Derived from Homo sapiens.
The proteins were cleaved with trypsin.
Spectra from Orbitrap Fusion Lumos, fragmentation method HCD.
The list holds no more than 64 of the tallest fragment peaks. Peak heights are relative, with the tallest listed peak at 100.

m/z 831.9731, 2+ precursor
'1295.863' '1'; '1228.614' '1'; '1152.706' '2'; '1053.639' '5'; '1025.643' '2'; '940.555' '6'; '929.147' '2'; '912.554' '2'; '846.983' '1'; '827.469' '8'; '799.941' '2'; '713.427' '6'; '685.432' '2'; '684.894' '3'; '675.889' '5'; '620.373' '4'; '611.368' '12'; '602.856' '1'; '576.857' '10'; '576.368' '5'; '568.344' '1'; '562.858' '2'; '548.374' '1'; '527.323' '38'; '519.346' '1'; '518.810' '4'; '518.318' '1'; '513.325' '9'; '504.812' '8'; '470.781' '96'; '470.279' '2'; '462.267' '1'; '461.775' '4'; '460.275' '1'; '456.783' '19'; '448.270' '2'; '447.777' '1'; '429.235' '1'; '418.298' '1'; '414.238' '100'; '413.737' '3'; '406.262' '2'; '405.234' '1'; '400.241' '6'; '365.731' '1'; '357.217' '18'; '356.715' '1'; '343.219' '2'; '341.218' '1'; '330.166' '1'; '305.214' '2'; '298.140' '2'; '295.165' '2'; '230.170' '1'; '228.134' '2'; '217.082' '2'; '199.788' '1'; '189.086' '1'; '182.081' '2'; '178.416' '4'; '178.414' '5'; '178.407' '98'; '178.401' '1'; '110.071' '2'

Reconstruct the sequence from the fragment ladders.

The precursor's neutral mass is 1661.932 Da, given m/z 831.9731 and charge 2+.

Reading from the N-terminal end, the b series starts at a proton (1.007):
b1 406.262: +405.255 = T with the terminal +304.21
b2 519.346: +113.084 = L/I
b3 576.368: +57.022 = G
b4 713.427: +137.059 = H
b5 827.469: +114.042 = N
b6 940.555: +113.086 = L/I
b7 1053.639: +113.084 = L/I
b8 1152.706: +99.067 = V
Difference between MH+ less water and the last b ion: 492.22 = residues not identified by this step

That gives (+304.21)-TLGHNLLV(492.22 Da); these steps do not settle the rest. Read L as L or I.

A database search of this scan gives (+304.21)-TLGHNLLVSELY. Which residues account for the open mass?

The gap of 492.22 is SELY, calculated 492.222.
The peptide's calculated mass is 1661.931 Da.

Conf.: secure
Peak annotations: 110.07 [immonium H] | 182.08 [y1] | 189.09 [int(SE-CO)] | 217.08 [int(SE)] | 228.13 [int(NL)] | 295.17 [y2] | 305.21 [tag ion] | 330.17 [int(SEL)] | 341.22 [int(NLL)] | 406.26 [b1] | 429.24 [int(LVSE)] | 461.78 [b6-H2O 2+] | 462.27 [b6-NH3 2+] | 470.78 [b6 2+] | 518.32 [b7-H2O 2+] | 518.81 [b7-NH3 2+] | 519.35 [b2] | 527.32 [b7 2+] | 548.37 [a3] | 568.34 [b8-NH3 2+] | 576.37 [b3] | 576.86 [b8 2+] | 611.37 [b9-H2O 2+] | 620.37 [b9 2+] | 675.89 [b10-H2O 2+] | 684.89 [b10 2+] | 685.43 [a4] | 713.43 [b4] | 827.47 [b5] | 912.55 [a6] | 940.56 [b6] | 1025.64 [a7] | 1053.64 [b7] | 1152.71 [b8]